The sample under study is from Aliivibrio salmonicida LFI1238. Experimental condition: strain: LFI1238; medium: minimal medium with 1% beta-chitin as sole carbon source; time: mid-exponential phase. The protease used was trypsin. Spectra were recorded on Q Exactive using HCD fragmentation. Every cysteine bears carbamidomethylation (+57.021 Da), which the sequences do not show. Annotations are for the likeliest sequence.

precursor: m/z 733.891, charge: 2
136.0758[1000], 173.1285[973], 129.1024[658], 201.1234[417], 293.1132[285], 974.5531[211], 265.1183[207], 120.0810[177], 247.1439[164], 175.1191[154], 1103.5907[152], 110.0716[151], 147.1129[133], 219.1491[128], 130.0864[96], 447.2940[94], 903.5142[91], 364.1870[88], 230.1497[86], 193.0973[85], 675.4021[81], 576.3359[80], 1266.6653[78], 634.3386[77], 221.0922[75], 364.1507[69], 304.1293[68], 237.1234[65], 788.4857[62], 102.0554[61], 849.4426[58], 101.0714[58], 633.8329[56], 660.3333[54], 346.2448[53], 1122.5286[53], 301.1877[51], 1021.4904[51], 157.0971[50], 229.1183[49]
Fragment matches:
ion	m/z
Imm-Y	136.0758
a2+	173.1285
y1-H2O+	129.1024
b2+	201.1234
internal-YE	293.1132
y9+	974.5531
internal-YE-CO	265.1183
y10+	1103.5907
y1+	147.1129
y1-NH3+	130.0864
y4+	447.2940
y8+	903.5142
b3+	364.1870
y6+	675.4021
y5+	576.3359
y11+	1266.6653
y11++ 13C	634.3386
internal-YEA	364.1507
y7+	788.4857
Imm-E	102.0554
y11++	633.8329
y3+	346.2448
internal-TAK	301.1877
internal-DL	229.1183
Top candidate: SLYEADLVETAKK, 99%
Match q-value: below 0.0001; Order not shown by the fragments: S1-L2, A11-K12